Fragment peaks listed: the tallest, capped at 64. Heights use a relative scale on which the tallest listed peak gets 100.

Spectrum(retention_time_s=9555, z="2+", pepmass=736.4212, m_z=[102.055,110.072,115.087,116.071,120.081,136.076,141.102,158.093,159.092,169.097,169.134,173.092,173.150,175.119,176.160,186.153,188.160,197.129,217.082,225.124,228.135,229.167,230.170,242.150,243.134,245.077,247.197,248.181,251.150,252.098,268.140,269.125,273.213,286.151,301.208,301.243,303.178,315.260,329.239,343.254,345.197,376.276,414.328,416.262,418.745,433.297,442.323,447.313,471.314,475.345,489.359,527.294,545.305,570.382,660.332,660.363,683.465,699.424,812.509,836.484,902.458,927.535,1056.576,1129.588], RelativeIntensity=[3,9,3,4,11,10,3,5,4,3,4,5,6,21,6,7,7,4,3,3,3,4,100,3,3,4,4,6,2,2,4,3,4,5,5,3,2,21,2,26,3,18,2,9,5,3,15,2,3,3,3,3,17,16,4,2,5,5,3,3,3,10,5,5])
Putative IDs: {"[+229.1629]-IVQLEDELQR": "confident, 99%"}
Modified residues: a TMT 6/10/11-plex tag on the N-terminus
Formula: C61[13C]4H111N16[15N]O21
Calculated monoisotopic mass: 1470.8245 Da
Precursor mass error: +2.3 ppm
Matched intensity: 59%
Backbone bonds with an ion: 9 of 9
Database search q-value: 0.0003
Order not fixed by the main ion series: none
Peak labels: imm(E) 102.055; y(1)-NH3 158.093; y(1) 175.119; tag ion 230.170; y(2)-NH3 286.151; y(2) 303.178; a(1) 315.260; b(1) 343.254; a(2) 414.328; y(3) 416.262; b(2) 442.323; y(4)-H2O 527.294; y(4) 545.305; b(3) 570.382; y(5) 660.332; b(4) 683.465; b(5) 812.509; y(7) 902.458; b(6) 927.535; b(7) 1056.576; y(9) 1129.588

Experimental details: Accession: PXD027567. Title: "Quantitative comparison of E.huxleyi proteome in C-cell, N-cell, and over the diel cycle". Organism: Emiliania huxleyi. The protease used was trypsin. Spectra from Q Exactive HF, fragmentation method HCD.